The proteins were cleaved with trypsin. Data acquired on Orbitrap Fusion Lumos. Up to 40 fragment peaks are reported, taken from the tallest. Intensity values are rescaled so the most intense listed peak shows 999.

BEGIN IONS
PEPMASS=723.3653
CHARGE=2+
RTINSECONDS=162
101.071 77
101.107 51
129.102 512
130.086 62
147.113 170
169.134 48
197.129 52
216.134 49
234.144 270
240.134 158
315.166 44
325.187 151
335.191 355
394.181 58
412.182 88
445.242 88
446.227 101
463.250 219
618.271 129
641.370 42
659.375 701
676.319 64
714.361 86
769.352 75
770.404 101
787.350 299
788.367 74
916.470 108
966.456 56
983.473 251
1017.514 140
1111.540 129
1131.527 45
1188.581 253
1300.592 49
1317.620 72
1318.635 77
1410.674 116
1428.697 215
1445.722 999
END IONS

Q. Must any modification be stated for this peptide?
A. None.

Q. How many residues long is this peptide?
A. It has 13 residues.

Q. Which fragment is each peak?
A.
Q immonium: 101.07
a(1): 101.11
y(1)-H2O: 129.10
y(1)-NH3: 130.09
y(1): 147.11
int. PV-CO: 169.13
int. PV: 197.13
y(2)-H2O: 216.13
y(2): 234.14
b(2)-H2O: 240.13
b(3): 315.17
int. QPV: 325.19
y(3): 335.19
b(7)++: 394.18
b(4)-NH3: 412.18
y(4)-H2O: 445.24
y(4)-NH3: 446.23
y(4): 463.25
y(6): 659.38
precursor-H2O++: 714.36
b(7)-H2O: 769.35
y(7)-NH3: 770.40
b(7): 787.35
y(8): 916.47
b(9)-NH3: 966.46
b(9): 983.47
y(9): 1017.51
b(10): 1111.54
y(11): 1188.58
y(12)-NH3: 1300.59
y(12): 1317.62
precursor: 1445.72

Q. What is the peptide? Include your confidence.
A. KEGNTEQPVQTSK
Confidence: near certain, 99%
Competing matches: none

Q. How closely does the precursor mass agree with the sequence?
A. Theoretical m/z = 723.3652, thus error = +0.2 ppm.

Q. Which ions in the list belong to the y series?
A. y1, y2, y3, y4, y6, y8, y9, y11 and y12.